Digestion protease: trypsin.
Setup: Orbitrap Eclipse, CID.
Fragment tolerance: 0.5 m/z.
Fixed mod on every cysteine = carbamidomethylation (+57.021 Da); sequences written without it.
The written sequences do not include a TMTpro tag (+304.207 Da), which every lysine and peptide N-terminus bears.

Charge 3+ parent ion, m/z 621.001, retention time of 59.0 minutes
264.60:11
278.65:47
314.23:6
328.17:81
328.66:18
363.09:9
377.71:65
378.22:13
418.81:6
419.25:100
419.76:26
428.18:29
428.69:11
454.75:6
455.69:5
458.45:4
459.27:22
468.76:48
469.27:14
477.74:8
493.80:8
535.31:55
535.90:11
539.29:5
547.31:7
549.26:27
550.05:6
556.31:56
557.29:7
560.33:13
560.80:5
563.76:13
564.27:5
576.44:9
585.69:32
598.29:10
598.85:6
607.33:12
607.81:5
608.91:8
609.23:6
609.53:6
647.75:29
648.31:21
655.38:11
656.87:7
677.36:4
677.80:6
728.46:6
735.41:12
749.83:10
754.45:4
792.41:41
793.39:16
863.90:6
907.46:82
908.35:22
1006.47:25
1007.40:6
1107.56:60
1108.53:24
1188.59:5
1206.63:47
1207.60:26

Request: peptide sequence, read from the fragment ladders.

The precursor has m/z 621.001 and charge 3+, which gives a neutral mass of 1859.981 Da.

y ladder as read from the C-terminus, with water plus a proton (19.018) as the base:
y? 363.09: +344.07 = residues left unassigned
y? 549.26: +186.17 = W
y? 648.31: +99.05 = V
y? 735.41: +87.10 = S
y? 792.41: +57.00 = G
y? 907.46: +115.05 = D
y? 1006.47: +99.01 = V
y? 1107.56: +101.09 = T
y? 1206.63: +99.07 = V
Beyond the last y ion, up to the whole peptide (MH+): 654.36 = residues left unassigned

The b ladder begins at 1.007 (a proton) and is read from the N-terminus:
b1 419.25: +418.24 = N with the terminal +304.21
b2 556.31: +137.06 = H
b3 655.38: +99.07 = V
b4 754.45: +99.07 = V

These steps get as far as NHVVTVDGSVW{344.07}, leaving the gaps open.

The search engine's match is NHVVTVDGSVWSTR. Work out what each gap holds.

STR weighs 344.181, for the gap of 344.07.
Peptide mass: 1859.981 Da (calculated).

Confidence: 99%
Peak identities: b2 2+ at 278.65, b3 2+ at 328.17, y3 at 363.09, b4 2+ at 377.71, b1 at 419.25, b5 2+ at 428.18, b6 2+ at 477.74, b7 2+ at 535.31, b2-NH3 at 539.29, y4 at 549.26, b2 at 556.31, b2 isotope at 557.29, b8 2+ at 563.76, b9-H2O 2+ at 598.29, b9 2+ at 607.33, y5 at 648.31, b3 at 655.38, b10 2+ at 656.87, y6 at 735.41, b11 2+ at 749.83, b4 at 754.45, y7 at 792.41, y8 at 907.46, y8 isotope at 908.35, y9 at 1006.47, y9 isotope at 1007.40, y10 at 1107.56, y10 isotope at 1108.53, y11-H2O at 1188.59, y11 at 1206.63, y11 isotope at 1207.60